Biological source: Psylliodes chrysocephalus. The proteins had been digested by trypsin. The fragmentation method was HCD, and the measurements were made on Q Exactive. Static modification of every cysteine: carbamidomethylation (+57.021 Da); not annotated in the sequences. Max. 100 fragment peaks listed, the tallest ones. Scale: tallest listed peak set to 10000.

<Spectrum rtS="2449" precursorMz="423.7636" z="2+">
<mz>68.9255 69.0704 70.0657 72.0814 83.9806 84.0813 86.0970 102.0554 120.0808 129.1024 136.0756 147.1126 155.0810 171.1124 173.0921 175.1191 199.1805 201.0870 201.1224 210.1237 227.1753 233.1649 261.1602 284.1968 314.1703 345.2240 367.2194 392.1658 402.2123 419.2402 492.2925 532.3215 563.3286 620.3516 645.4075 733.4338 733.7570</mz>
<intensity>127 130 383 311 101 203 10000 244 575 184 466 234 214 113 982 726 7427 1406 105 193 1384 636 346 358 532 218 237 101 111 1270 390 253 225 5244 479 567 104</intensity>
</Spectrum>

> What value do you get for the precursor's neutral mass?
Taking the proton mass 1.00728 off the m/z and then multiplying by 2 gives 845.513 Da.

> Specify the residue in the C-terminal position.
It is arginine (R).

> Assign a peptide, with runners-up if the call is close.
IIGAFGLR
Assignment confidence: 99%

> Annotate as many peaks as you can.
86.0970 imm(L/I); 120.0808 imm(F); 171.1124 internal IG; 175.1191 y1; 199.1805 a2; 227.1753 b2; 284.1968 b3; 345.2240 y3; 367.2194 y7^2+; 492.2925 y4; 563.3286 y5; 620.3516 y6; 733.4338 y7

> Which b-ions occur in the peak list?
b2 and b3.